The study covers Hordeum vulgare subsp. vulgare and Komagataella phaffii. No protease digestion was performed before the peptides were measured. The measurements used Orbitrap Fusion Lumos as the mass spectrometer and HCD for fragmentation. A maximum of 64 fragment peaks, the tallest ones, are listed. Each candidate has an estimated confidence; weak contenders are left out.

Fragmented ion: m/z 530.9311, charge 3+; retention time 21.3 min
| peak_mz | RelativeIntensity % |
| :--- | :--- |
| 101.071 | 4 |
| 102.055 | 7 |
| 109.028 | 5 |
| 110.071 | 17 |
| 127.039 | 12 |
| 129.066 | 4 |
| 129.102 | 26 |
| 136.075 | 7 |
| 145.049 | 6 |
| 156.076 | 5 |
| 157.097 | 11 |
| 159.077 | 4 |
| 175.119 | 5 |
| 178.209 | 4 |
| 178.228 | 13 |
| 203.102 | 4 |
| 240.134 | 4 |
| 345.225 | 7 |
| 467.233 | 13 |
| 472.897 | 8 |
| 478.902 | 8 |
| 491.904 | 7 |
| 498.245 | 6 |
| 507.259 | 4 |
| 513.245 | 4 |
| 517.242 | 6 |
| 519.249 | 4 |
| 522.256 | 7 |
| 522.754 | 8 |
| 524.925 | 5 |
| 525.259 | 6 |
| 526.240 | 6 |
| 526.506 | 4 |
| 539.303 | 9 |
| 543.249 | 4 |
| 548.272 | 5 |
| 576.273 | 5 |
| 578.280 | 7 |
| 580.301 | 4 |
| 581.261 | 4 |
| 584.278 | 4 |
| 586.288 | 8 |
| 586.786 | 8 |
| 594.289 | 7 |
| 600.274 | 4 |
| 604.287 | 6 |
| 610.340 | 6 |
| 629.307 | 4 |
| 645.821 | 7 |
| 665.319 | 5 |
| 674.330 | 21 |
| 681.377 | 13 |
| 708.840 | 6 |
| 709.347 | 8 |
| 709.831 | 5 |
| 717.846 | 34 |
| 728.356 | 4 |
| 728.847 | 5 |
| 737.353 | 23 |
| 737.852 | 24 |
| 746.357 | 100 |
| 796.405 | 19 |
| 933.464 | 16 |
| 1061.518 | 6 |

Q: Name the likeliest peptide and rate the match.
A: VGSGTQQHDAAGHGIR 99%

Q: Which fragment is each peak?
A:
Imm-Q: 101.071
Imm-H: 110.071
internal-AG: 129.066
a2: 129.102
b2: 157.097
internal-GT: 159.077
y1: 175.119
y3: 345.225
y9^2: 467.233
y14^3: 478.902
y10-H2O^2: 522.256
y10-NH3^2: 522.754
precursor-H2O^3: 524.925
precursor-NH3^3: 525.259
y5: 539.303
y11-H2O^2: 586.288
y11-NH3^2: 586.786
y6: 610.340
y12^2: 645.821
y13-H2O^2: 665.319
y13^2: 674.330
y7: 681.377
b15^2: 708.840
b15^2+i: 709.347
y14^2: 717.846
y15-H2O^2: 737.353
y15-NH3^2: 737.852
y15^2: 746.357
y8: 796.405
y9: 933.464
y10: 1061.518